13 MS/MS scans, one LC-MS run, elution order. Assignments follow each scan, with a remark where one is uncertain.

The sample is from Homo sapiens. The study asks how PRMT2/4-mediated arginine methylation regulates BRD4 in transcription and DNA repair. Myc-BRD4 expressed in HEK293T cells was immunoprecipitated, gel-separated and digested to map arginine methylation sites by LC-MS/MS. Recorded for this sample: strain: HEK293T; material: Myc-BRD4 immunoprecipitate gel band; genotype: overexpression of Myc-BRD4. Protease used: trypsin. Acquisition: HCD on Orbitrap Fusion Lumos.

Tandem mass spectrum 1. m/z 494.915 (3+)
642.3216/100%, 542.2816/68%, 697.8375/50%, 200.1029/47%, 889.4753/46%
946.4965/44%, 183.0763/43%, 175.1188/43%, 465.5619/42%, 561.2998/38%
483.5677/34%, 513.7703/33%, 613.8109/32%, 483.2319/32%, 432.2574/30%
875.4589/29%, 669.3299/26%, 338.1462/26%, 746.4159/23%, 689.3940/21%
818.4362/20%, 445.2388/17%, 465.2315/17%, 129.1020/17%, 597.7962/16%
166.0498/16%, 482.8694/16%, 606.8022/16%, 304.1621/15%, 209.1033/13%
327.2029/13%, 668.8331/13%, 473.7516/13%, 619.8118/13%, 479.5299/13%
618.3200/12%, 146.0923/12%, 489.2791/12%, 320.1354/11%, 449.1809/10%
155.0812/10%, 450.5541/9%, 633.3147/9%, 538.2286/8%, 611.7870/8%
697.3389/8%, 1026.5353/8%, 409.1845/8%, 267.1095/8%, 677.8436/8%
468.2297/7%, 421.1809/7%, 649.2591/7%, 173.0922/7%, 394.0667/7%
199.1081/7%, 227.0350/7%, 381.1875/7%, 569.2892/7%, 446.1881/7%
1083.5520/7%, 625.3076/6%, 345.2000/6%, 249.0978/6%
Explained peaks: 175.12 [y(1)], 304.16 [y(2)], 432.26 [y(3)], 561.30 [y(4)], 689.39 [y(5)], 345.20 [y(5)^2], 875.46 [y(6)], 946.50 [y(7)], 473.75 [y(7)^2], 1083.55 [y(8)], 542.28 [y(8)^2], 606.80 [y(9)^2], 642.32 [y(10)^2], 200.10 [b(2)], 597.80 [y(9)-H2O^2], 633.31 [y(10)-H2O^2], 697.34 [y(11)-H2O^2], 697.84 [y(11)-NH3^2], 183.08 [b(2)-NH3], 209.10 [internal HA], 249.10 [internal EH-H2O], 267.11 [internal EH], 320.14 [internal AEH-H2O], 338.15 [internal AEH], 409.18 [internal AEHA]
Candidate: AQAEHAE[+57.0215]KEKER (confidence 0.30); else AQAEH[+57.0215]AEKEKER (confidence 0.20); else AQAE[+57.0215]HAEKEKER (confidence 0.15)
The fragments leave the site open.
Observed mass: 1481.723 Da

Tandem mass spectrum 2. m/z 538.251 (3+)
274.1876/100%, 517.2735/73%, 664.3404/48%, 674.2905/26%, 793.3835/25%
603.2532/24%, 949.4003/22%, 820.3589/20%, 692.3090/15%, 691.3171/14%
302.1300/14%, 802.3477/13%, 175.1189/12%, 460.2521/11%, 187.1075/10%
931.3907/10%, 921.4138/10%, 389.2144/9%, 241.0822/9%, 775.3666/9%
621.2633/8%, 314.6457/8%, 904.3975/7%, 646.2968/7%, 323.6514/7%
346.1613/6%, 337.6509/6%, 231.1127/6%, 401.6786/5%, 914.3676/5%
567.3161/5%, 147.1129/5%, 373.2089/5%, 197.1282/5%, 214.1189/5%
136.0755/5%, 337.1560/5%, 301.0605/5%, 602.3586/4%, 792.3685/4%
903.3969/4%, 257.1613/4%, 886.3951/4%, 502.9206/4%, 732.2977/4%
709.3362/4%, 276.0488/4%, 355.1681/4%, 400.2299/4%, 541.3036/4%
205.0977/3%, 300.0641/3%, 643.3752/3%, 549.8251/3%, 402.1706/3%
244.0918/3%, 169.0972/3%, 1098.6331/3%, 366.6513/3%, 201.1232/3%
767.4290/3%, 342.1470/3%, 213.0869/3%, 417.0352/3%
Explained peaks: 175.12 [y(1)], 274.19 [y(2)], 389.21 [y(3)], 460.25 [y(4)], 517.27 [y(5)], 664.34 [y(6)], 793.38 [y(7)], 621.26 [b(4)], 820.36 [b(6)], 949.40 [b(7)], 257.16 [y(2)-NH3], 775.37 [y(7)-H2O], 603.25 [b(4)-H2O], 302.13 [b(4)-H2O^2], 674.29 [b(5)-H2O], 337.65 [b(5)-H2O^2], 802.35 [b(6)-H2O], 401.68 [b(6)-H2O^2], 402.17 [b(6)-NH3^2], 931.39 [b(7)-H2O], 792.37 [a(6)], 205.10 [internal FG], 244.09 [internal GAD], 136.08 [immonium Y]
Candidate: [+57.0215]-EYRDAQEFGADVR (confidence 0.55); else EYRD[+57.0215]AQEFGADVR (confidence 0.10); else E[+57.0215]YRDAQEFGADVR (confidence 0.10)
The fragments leave the site open.
Observed mass: 1611.731 Da

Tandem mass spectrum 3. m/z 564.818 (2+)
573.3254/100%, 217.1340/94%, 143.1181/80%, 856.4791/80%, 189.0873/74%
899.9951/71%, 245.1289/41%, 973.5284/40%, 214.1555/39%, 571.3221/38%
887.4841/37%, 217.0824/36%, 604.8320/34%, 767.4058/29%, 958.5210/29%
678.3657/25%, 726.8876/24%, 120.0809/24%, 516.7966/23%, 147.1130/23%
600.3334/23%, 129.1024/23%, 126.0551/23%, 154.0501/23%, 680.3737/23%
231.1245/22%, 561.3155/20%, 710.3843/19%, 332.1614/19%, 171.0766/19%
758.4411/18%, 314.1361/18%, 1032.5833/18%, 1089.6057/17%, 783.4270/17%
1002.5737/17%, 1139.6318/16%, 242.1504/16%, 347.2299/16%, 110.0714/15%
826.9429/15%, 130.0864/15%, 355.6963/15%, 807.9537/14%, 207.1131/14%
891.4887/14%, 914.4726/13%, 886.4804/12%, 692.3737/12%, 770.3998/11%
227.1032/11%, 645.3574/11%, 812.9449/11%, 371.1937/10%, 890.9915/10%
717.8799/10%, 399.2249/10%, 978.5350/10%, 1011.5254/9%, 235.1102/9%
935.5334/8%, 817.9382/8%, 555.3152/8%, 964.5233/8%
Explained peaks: 147.11 [y(1)], 645.36 [y(5)], 758.44 [y(6)], 887.48 [y(7)], 958.52 [y(8)], 242.15 [b(2)], 371.19 [b(3)], 129.10 [y(1)-H2O], 130.09 [y(1)-NH3], 143.12 [a(1)], 214.16 [a(2)]
Candidate: [+57.0215]-LAELQEQLK (confidence 0.65)
Observed mass: 1127.621 Da

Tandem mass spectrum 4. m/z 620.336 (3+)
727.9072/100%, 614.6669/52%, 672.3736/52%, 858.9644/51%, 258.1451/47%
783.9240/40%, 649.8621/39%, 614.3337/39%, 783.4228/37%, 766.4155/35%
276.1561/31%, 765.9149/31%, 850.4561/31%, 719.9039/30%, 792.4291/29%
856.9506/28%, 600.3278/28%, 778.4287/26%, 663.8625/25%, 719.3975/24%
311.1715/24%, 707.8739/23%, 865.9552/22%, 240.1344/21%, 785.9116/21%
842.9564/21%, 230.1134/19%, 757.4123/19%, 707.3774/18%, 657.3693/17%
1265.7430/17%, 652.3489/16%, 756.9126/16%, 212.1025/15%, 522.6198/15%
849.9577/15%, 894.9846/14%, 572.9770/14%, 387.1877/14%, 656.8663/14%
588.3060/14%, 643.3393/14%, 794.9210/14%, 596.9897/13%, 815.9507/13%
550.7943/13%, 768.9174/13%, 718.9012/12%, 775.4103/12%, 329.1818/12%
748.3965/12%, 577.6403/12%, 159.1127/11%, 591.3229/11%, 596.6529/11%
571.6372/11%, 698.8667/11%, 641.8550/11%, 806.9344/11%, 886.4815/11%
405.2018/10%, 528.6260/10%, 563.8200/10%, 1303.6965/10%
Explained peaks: no assignments
Candidate: no reliable match
Observed mass: 1857.986 Da

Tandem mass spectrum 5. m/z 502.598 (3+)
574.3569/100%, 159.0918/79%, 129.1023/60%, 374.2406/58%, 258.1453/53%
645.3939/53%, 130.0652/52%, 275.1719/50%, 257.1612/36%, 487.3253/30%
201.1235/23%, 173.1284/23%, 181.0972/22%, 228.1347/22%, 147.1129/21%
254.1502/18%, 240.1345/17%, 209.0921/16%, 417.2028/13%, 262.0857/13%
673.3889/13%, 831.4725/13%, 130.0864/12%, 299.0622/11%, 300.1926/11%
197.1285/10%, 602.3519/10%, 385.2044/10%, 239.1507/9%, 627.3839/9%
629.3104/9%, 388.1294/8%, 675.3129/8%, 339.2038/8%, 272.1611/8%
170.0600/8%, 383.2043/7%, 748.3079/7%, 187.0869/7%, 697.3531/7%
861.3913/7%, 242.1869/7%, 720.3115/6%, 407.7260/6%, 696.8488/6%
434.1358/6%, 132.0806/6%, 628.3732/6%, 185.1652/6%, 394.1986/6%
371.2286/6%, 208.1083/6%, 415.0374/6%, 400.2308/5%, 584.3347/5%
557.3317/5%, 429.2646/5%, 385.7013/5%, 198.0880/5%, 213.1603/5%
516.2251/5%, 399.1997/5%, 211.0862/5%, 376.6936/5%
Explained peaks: 147.11 [y(1)], 275.17 [y(2)], 374.24 [y(3)], 487.33 [y(4)], 574.36 [y(5)], 645.39 [y(6)], 831.47 [y(7)], 696.85 [y(12)^2], 242.19 [b(2)], 675.31 [b(6)], 861.39 [b(7)], 129.10 [y(1)-H2O], 130.09 [y(1)-NH3], 257.16 [y(2)-H2O], 258.15 [y(2)-NH3], 557.33 [y(5)-NH3], 627.38 [y(6)-H2O], 628.37 [y(6)-NH3], 407.73 [y(7)-NH3^2], 339.20 [b(3)-NH3], 173.13 [internal SL-CO], 185.17 [internal LV-CO], 201.12 [internal SL], 213.16 [internal LV], 228.13 [internal VQ], 254.15 [internal ASL-H2O], 262.09 [internal NM[+15.9949]], 272.16 [internal ASL], 300.19 [internal SLV], 371.23 [internal ASLV], 434.14 [internal NM[+15.9949]GS[+27.9949]], 159.09 [immonium W], 697.35 [y(12)^2 M+1]
Candidate: IKNM[+15.9949]GS[+27.9949]WASLVQK (confidence 0.85)
Calculated monoisotopic mass: 1504.7708 Da | Explained intensity: 72% | Bond coverage: 9 of 12 | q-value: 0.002 | Observed mass: 1504.772 Da

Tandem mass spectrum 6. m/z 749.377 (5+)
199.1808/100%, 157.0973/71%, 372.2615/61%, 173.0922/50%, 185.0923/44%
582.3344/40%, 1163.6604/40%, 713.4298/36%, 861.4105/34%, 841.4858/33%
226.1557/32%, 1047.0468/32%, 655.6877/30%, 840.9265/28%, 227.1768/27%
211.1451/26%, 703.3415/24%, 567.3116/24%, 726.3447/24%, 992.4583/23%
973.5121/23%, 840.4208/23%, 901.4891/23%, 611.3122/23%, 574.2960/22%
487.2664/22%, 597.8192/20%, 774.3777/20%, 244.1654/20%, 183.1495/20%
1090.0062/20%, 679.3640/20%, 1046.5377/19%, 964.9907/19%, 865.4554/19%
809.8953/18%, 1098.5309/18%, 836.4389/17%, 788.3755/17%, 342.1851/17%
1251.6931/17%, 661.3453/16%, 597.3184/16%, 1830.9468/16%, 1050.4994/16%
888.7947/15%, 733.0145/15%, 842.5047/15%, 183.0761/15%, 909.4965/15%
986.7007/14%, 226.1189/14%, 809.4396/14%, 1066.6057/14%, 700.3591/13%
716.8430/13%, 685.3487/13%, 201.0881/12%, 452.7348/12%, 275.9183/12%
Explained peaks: 372.26 [y(3)], 713.43 [y(6)], 841.49 [y(7)], 1066.61 [y(9)], 1163.66 [y(10)], 582.33 [y(10)^2], 865.46 [y(15)^2], 1046.54 [y(18)^2], 201.09 [b(2)], 726.34 [b(7)], 183.08 [b(2)-H2O], 173.09 [a(2)], 342.19 [internal PLM], 679.36 [internal PLMIHS], 1047.05 [y(18)^2 M+1]
Candidate: EAPSPLMIHSPQM[+15.9949]SQFQSLTHQSPPQQNVQPKK picked at isotope +1 (confidence 0.55); else EAPSPLM[+15.9949]IHSPQMSQFQSLTHQSPPQQNVQPKK picked at isotope +1 (confidence 0.30)
The fragments leave the site open.
Observed mass: 3741.849 Da (M+1 peak)

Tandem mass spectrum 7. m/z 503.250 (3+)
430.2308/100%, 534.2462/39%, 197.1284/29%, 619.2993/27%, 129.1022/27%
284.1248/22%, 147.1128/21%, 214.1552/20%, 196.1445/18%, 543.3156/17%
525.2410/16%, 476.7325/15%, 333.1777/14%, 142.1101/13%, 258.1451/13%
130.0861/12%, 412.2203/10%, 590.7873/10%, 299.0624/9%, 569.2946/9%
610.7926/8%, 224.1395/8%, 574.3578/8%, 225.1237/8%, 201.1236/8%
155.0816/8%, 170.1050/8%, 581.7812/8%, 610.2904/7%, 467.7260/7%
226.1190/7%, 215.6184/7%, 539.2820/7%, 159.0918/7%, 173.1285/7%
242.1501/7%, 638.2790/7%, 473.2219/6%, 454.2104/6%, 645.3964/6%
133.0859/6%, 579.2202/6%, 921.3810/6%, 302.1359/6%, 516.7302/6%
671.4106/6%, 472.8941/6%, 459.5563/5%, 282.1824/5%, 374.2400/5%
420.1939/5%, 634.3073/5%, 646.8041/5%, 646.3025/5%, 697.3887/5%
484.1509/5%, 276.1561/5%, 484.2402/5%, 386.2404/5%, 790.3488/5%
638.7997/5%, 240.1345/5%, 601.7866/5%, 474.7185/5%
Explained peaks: 147.11 [y(1)], 276.16 [y(2)], 333.18 [y(3)], 430.23 [y(4)], 215.62 [y(4)^2], 543.32 [y(5)], 671.41 [y(6)], 242.15 [b(2)], 129.10 [y(1)-H2O], 130.09 [y(1)-NH3], 258.15 [y(2)-H2O], 412.22 [y(4)-H2O], 224.14 [b(2)-H2O], 225.12 [b(2)-NH3], 214.16 [a(2)], 284.12 [internal PGE]
Candidate: QLSLDINKLPGEK with an iron(III) ion in place of three protons (+52.911 Da) (unlocalised) (confidence 0.90)
Observed mass: 1506.728 Da

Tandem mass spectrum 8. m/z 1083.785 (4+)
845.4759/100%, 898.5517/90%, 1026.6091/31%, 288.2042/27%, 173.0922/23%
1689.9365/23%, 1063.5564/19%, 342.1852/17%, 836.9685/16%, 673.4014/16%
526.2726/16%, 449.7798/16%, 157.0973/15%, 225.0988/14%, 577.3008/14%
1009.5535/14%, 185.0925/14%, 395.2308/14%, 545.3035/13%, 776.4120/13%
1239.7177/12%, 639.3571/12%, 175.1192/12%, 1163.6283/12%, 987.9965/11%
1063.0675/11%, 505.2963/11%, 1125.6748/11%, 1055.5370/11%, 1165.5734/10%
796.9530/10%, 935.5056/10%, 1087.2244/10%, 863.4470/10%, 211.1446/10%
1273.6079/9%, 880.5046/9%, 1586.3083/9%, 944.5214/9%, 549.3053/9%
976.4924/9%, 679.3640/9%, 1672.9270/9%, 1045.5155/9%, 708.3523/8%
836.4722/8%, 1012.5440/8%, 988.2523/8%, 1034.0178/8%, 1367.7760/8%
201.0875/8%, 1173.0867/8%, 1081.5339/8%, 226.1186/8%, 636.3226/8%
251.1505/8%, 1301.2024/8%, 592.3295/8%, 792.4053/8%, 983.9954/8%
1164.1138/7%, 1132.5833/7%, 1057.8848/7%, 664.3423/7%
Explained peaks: 175.12 [y(1)], 288.20 [y(2)], 545.30 [y(4)], 673.40 [y(5)], 898.55 [y(7)], 449.78 [y(7)^2], 1026.61 [y(8)], 1125.67 [y(9)], 1239.72 [y(10)], 1367.78 [y(11)], 796.95 [y(13)^2], 1689.94 [y(14)], 845.48 [y(14)^2], 201.09 [b(2)], 976.49 [b(9)], 505.30 [y(8)-NH3^2], 1672.93 [y(14)-NH3], 836.47 [y(14)-H2O^2], 836.97 [y(14)-NH3^2], 984.00 [y(16)-H2O^2], 1012.54 [y(17)-H3PO4^2], 1063.07 [y(18)-H3PO4^2], 1586.31 [y(27)-H3PO4^2], 577.30 [b(6)-H2O], 1045.52 [b(10)-H2O], 1165.57 [b(21)-H2O^2], 173.09 [a(2)], 157.10 [internal PS-CO], 185.09 [internal PS], 211.14 [internal PL], 225.10 [internal HS], 226.12 [internal PQ], 251.15 [internal IH], 342.19 [internal PLM], 395.23 [internal PSPL], 526.27 [internal PSPLM], 592.33 [internal PLMIH], 639.36 [internal PSPLMI], 664.34 [internal PPQQNV], 679.36 [internal PLMIHS]
Candidate: EAPSPLMIHSPQMSQFQSLTHQS[+79.9663]PPQQNVQPKKQELR (confidence 0.85)
Calculated monoisotopic mass: 4331.0981 Da | Explained intensity: 74% | Bond coverage: 13 of 36 | Observed mass: 4331.111 Da

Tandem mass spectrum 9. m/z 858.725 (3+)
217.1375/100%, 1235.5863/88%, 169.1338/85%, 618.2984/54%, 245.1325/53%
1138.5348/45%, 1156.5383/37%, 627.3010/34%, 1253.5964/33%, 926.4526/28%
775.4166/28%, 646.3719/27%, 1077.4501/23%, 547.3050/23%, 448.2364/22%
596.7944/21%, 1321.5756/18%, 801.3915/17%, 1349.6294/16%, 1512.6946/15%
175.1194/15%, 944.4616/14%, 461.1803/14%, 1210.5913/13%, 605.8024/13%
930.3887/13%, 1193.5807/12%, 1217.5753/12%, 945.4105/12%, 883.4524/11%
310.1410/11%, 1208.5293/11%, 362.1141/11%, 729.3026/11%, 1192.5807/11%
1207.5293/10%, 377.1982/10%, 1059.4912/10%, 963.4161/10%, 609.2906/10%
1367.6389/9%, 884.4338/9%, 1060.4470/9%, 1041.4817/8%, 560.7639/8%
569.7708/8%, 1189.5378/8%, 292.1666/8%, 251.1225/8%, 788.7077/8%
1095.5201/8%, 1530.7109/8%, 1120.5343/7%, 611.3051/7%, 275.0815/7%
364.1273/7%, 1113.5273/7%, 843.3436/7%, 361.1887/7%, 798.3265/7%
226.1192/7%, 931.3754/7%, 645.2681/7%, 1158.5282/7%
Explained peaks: no assignments
Candidate: no confident match
Observed mass: 2573.153 Da

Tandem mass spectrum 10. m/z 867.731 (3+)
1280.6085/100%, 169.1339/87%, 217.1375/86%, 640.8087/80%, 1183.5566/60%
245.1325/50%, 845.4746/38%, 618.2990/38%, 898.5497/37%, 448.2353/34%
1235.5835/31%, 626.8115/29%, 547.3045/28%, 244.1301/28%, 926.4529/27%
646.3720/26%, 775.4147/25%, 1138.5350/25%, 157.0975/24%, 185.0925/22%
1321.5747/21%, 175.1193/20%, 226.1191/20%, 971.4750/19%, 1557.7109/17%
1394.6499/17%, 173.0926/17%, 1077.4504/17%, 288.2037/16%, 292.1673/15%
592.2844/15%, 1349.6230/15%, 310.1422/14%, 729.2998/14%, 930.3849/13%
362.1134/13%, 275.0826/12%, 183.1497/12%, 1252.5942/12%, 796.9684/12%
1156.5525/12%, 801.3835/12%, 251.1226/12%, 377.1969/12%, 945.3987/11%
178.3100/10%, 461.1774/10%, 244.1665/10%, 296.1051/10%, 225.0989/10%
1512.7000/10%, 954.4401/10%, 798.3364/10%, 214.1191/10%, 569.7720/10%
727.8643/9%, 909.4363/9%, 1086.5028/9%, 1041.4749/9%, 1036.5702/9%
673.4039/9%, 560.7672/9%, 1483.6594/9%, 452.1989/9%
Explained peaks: 175.12 [y(1)], 971.48 [y(8)], 1086.50 [y(9)], 1183.56 [y(10)], 592.28 [y(10)^2], 1280.61 [y(11)], 640.81 [y(11)^2], 1394.65 [y(12)], 1557.71 [y(13)], 245.13 [b(2)], 1321.57 [b(10)], 954.44 [y(8)-NH3], 217.14 [a(2)], 310.14 [internal PPD], 362.11 [internal SNC[+57.0215]], 452.20 [internal C[+57.0215]YK]
Candidate: LMFSNC[+57.0215]YKYNPPDH[+57.0215]DVVAM[+15.9949]AR (confidence 0.15); else LMFSNC[+57.0215]YKYNPPDHD[+57.0215]VVAM[+15.9949]AR (confidence 0.15); else LMFSNC[+57.0215]YKYNPP[+15.9949]DH[+57.0215]DVVAMAR (confidence 0.05)
The fragments leave the site open.
Observed mass: 2600.171 Da

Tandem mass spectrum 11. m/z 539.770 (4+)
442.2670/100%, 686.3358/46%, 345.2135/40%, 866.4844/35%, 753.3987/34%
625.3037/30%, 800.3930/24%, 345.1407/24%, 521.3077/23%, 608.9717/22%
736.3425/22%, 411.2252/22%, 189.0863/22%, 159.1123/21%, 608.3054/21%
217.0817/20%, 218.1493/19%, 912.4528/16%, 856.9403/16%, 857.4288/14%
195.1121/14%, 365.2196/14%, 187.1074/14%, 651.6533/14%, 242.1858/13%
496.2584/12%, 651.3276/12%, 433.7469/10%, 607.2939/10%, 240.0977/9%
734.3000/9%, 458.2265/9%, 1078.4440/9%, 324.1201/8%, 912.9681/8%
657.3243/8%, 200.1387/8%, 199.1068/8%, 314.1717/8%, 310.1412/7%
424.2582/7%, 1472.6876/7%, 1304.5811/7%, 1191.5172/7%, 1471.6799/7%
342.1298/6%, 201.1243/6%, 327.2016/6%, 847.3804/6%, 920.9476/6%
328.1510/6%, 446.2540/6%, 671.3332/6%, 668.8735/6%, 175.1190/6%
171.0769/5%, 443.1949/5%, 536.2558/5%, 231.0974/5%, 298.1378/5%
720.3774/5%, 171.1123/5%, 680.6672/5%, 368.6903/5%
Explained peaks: 218.15 [y(2)], 365.22 [y(3)], 496.26 [y(4)], 625.30 [y(5)], 753.40 [y(6)], 866.48 [y(7)], 433.75 [y(7)^2], 1471.68 [y(12)], 736.34 [y(12)^2], 800.39 [y(13)^2], 856.94 [y(14)^2], 657.32 [y(16)^3], 686.34 [y(17)^3], 187.11 [b(2)], 200.14 [y(2)-H2O], 201.12 [y(2)-NH3], 607.29 [y(5)-H2O], 368.69 [y(6)-NH3^2], 912.45 [y(15)-NH3^2], 298.14 [b(3)-H2O], 159.11 [a(2)], 345.14 [internal SEQ], 458.23 [internal SEQL], 536.26 [internal KEMF], 1472.69 [y(12) M+1]
Candidate: VSEQLKC[+57.0215]C[+57.0215]S[+27.9949]GILKEMFAK (confidence 0.85)
Calculated monoisotopic mass: 2155.0476 Da | Explained intensity: 45% | Bond coverage: 11 of 17 | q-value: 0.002 | Observed mass: 2155.051 Da

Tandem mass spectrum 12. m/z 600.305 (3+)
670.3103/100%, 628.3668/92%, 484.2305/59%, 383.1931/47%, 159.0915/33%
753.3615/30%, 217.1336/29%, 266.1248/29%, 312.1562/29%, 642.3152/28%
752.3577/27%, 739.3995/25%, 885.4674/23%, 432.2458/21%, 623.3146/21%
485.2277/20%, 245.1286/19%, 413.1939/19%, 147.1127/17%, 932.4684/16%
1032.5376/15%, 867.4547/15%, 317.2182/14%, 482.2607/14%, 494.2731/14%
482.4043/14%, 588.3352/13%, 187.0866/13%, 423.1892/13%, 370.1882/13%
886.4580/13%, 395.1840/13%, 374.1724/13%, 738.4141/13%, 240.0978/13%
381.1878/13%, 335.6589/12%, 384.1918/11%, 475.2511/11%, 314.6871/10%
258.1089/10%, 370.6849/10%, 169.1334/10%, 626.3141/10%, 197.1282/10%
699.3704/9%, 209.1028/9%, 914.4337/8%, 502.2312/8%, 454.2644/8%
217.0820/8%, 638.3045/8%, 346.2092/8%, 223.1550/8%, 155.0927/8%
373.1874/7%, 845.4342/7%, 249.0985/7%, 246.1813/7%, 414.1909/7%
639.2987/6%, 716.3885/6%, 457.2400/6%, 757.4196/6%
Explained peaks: 147.11 [y(1)], 246.18 [y(2)], 317.22 [y(3)], 432.25 [y(4)], 628.37 [y(6)], 314.69 [y(6)^2], 885.47 [y(8)], 1032.54 [y(9)], 266.12 [b(2)], 413.19 [b(3)], 484.23 [b(4)], 670.31 [b(5)], 335.66 [b(5)^2], 914.43 [b(7)], 738.41 [y(7)-H2O], 739.40 [y(7)-NH3], 867.45 [y(8)-H2O], 249.10 [b(2)-NH3], 395.18 [b(3)-H2O], 642.32 [a(5)], 169.13 [internal PV-CO], 197.13 [internal PV], 217.13 [internal PF-CO], 245.13 [internal PF], 258.11 [internal Q[+0.9840]Q], 312.16 [internal PVD], 374.17 [internal PFQ[+0.9840]], 383.19 [internal PVDA], 482.26 [internal PVDAV], 502.23 [internal PFQ[+0.9840]Q], 159.09 [immonium W]
Candidate: HQFAWPFQ[+0.9840]QPVDAVK (confidence 0.70); else HQFAWPFQQ[+0.9840]PVDAVK (confidence 0.25)
The fragments leave the site open.
Observed mass: 1797.893 Da

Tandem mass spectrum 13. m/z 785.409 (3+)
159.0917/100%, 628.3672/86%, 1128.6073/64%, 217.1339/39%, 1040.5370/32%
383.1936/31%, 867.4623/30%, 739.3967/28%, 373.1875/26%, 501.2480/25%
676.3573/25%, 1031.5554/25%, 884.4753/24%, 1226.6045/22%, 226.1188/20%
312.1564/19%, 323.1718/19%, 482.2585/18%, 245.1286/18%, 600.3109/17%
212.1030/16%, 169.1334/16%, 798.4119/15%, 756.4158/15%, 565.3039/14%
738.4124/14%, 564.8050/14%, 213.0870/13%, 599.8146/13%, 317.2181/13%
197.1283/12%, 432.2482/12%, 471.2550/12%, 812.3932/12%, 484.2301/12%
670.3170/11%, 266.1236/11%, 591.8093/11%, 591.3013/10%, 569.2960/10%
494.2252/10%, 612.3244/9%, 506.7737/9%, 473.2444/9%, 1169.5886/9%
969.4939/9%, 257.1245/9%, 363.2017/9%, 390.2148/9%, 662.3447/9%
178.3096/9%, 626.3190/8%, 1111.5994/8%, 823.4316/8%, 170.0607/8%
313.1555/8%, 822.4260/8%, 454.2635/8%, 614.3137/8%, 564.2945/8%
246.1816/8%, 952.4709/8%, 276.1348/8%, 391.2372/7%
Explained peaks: 246.18 [y(2)], 317.22 [y(3)], 432.25 [y(4)], 628.37 [y(6)], 756.42 [y(7)], 884.48 [y(8)], 1031.56 [y(9)], 1128.61 [y(10)], 564.81 [y(10)^2], 822.43 [b(6)], 969.49 [b(7)], 1040.54 [b(8)], 1226.60 [b(9)], 662.34 [b(10)^2], 738.41 [y(7)-H2O], 739.40 [y(7)-NH3], 867.46 [y(8)-NH3], 197.13 [b(2)-H2O], 676.36 [b(5)-H2O], 952.47 [b(7)-NH3], 217.13 [internal PF-CO], 226.12 [internal QP], 245.13 [internal PF], 257.12 [internal QQ], 266.12 [internal HQ], 276.13 [internal QF], 312.16 [internal PVD], 373.19 [internal PFQ], 383.19 [internal PVDA], 482.26 [internal PVDAV], 484.23 [internal HQFA], 501.25 [internal PFQQ], 159.09 [immonium W], 565.30 [y(10)^2 M+1], 823.43 [b(6) M+1]
Candidate: TLWK[+27.9949]HQFAWPFQQPVDAVK (confidence 0.65); else [+27.9949]-TLWKHQFAWPFQQPVDAVK (confidence 0.15); else T[+27.9949]LWKHQFAWPFQQPVDAVK (confidence 0.05)
The fragments leave the site open.
Observed mass: 2353.205 Da